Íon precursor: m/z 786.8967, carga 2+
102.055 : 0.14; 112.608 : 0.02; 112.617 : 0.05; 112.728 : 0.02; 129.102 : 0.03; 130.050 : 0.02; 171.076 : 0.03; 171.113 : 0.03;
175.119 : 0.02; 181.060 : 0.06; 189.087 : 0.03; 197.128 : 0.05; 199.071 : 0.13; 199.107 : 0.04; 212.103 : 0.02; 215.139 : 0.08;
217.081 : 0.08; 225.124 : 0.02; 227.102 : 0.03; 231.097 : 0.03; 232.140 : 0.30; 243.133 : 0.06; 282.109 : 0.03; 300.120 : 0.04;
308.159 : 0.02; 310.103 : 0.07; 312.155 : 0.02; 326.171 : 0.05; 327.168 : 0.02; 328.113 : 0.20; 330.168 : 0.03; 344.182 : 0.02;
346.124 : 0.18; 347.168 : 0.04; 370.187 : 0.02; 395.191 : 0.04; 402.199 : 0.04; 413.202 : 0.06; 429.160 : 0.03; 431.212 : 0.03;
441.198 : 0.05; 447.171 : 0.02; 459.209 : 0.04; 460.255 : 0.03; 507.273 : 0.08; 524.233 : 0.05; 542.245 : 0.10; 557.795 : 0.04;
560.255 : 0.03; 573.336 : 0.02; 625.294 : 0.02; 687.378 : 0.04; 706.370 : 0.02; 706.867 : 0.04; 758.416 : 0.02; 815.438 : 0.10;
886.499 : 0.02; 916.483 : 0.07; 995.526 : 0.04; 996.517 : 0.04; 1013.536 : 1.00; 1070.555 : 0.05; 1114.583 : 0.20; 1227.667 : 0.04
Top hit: ESELTPTGANLLDGR, 99%
PTMs: none; Chemical formula: C65H109N19O26; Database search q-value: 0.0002; Species: Chlorella vulgaris; Residues whose order the peaks leave open: E1-S2
Fragment matches:
a_1 102.055
internal TP-CO 171.113
y_1 175.119
a_2 189.087
internal LT-H2O 197.128
b_2-H2O 199.071
internal TP 199.107
internal LT 215.139
b_2 217.081
internal EL-H2O 225.124
y_2 232.140
internal EL 243.133
internal SEL-H2O 312.155
internal ELT-H2O 326.171
internal PTGA 327.168
b_3-H2O 328.113
internal SEL 330.168
internal ELT 344.182
b_3 346.124
y_3 347.168
a_4 431.212
b_4-H2O 441.198
b_4 459.209
y_4 460.255
y_10++ 507.273
b_5-H2O 542.245
y_11++ 557.795
b_5 560.255
y_5 573.336
y_6 687.378
y_7 758.416
y_8 815.438
y_9 916.483
y_10-H2O 995.526
y_10-NH3 996.517
y_10 1013.536
y_11 1114.583
y_12 1227.667

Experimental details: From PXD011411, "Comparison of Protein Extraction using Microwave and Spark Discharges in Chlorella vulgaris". The sample was prepared from Chlorella vulgaris. The sample: material: whole cells; treatment: spark discharge; extract: pellet; time: directly processed. Digest: trypsin. The fragmentation method was HCD, and the measurements were made on Q Exactive.